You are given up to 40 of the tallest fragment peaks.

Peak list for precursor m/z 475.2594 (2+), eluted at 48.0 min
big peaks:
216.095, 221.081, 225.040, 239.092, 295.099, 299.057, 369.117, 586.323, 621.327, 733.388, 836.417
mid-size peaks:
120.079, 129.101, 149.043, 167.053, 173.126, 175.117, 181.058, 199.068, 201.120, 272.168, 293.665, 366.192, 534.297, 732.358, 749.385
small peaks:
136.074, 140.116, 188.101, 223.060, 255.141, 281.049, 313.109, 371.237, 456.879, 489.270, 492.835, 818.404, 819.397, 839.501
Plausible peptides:
1. ISQSYVPR (prob. 0.99)
PTMs: none
Molecular formula: C42H68N12O13
Error: +1.4 ppm
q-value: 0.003
Measured neutral mass: 948.504 Da
Stretches of unproven order: none
Labelled peaks:
- 136.07: Y immonium
- 173.13: a2
- 175.12: y1
- 201.12: b2
- 255.14: y2-NH3
- 272.17: y2
- 366.19: y6-H2O^2
- 371.24: y3
- 534.30: y4
- 621.33: y5
- 732.36: y6-NH3
- 749.39: y6
- 818.40: y7-H2O
- 819.40: y7-NH3
- 836.42: y7

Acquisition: The study identifies Nicotiana benthamiana proteins that bind RNA fragments or signal sequences involved in selective small-RNA accumulation. RNA baits were used to trap interacting proteins, which were then identified by LC-MS/MS. Experimental condition: organism: Nicotiana benthamiana. Cleaved with trypsin. Acquisition details: instrument Orbitrap Exploris 480, fragmentation HCD.